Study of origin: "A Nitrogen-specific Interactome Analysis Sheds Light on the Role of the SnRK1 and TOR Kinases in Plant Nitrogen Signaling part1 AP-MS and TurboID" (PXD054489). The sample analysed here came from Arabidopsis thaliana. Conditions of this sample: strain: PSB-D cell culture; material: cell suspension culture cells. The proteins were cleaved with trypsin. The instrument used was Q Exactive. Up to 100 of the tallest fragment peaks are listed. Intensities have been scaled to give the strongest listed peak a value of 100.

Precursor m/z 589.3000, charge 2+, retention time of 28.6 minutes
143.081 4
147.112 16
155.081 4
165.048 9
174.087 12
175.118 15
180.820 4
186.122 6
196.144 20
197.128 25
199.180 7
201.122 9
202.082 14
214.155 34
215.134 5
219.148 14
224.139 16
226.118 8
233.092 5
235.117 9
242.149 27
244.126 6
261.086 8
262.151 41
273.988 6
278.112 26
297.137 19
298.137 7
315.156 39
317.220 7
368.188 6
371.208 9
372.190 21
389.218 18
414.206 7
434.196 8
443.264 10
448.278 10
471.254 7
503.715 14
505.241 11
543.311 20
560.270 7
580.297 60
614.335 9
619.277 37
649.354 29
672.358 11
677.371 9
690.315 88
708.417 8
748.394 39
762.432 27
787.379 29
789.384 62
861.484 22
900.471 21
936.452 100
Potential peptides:
1. QLFVANAGDSR: 99%
Modified residues: none; Theoretical neutral mass: 1176.5887 Da; Precursor error: -2.8 ppm; Bond coverage: 8 of 10; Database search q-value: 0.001
Peak annotations:
175.12: y1
214.16: a2
224.14: b2-H2O
242.15: b2
262.15: y2
371.21: b3-H2O
372.19: b3-NH3
389.22: b3
434.20: y4
505.24: y5
580.30: parent-H2O²⁺
619.28: y6
690.32: y7
789.38: y8
936.45: y9